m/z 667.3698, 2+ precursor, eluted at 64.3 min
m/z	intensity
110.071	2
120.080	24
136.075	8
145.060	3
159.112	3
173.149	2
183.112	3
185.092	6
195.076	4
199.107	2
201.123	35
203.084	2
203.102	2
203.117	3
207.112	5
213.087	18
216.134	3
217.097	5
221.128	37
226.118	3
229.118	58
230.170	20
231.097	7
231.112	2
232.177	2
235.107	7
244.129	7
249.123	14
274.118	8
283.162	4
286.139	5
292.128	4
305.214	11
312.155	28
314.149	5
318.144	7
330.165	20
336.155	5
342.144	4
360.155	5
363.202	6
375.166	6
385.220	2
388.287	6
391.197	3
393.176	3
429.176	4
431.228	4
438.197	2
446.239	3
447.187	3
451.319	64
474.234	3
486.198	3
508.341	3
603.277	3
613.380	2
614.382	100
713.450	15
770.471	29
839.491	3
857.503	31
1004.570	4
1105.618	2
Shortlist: {"VETFSGVYK[TMTpro]": 0.99}
Elemental formula: C56[13C]7H97N11[15N]2O18; Theoretical neutral mass: 1332.7250 Da; Mass error: +0.0 ppm; Explained intensity: 83%; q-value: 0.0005; From protein: Small ribosomal subunit protein eS7 (Rps7, P62082); Residues: 170-178; Taxon: Mus musculus; Measured neutral mass: 1332.725 Da; Residues whose order the peaks leave open: V1-E2
Annotated peaks:
110.071	2	none
120.080	24	F immonium
136.075	8	Y immonium
145.060	3	int SG
159.112	3	none
173.149	2	none
183.112	3	none
185.092	6	none
195.076	4	none
199.107	2	none
201.123	35	a2
203.084	2	none
203.102	2	int ET-CO
203.117	3	none
207.112	5	int FS-CO
213.087	18	int ET-H2O
216.134	3	none
217.097	5	int FS-H2O
221.128	37	int TF-CO
226.118	3	int SGV-H2O
229.118	58	b2
230.170	20	none
231.097	7	int ET
231.112	2	int TF-H2O
232.177	2	none
235.107	7	int FS
244.129	7	int SGV
249.123	14	int TF
274.118	8	int FSG-H2O
283.162	4	none
286.139	5	none
292.128	4	int FSG
305.214	11	tag ion
312.155	28	b3-H2O
314.149	5	none
318.144	7	int TFS-H2O
330.165	20	b3
336.155	5	int TFS
342.144	4	none
360.155	5	none
363.202	6	none
375.166	6	none
385.220	2	none
388.287	6	none
391.197	3	int FSGV
393.176	3	int TFSG
429.176	4	none
431.228	4	none
438.197	2	none
446.239	3	none
447.187	3	none
451.319	64	y1
474.234	3	none
486.198	3	none
508.341	3	none
603.277	3	b6-H2O
613.380	2	none
614.382	100	y2
713.450	15	y3
770.471	29	y4
839.491	3	y5-H2O
857.503	31	y5
1004.570	4	y6
1105.618	2	y7

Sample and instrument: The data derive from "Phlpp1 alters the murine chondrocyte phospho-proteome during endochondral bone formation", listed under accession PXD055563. The biological material was derived from Mus musculus. Recorded for this sample: material: chondrocytes; extract: total protein (unenriched); fraction: 11. For digestion, trypsin was used. MS/MS acquired on Orbitrap Fusion Lumos.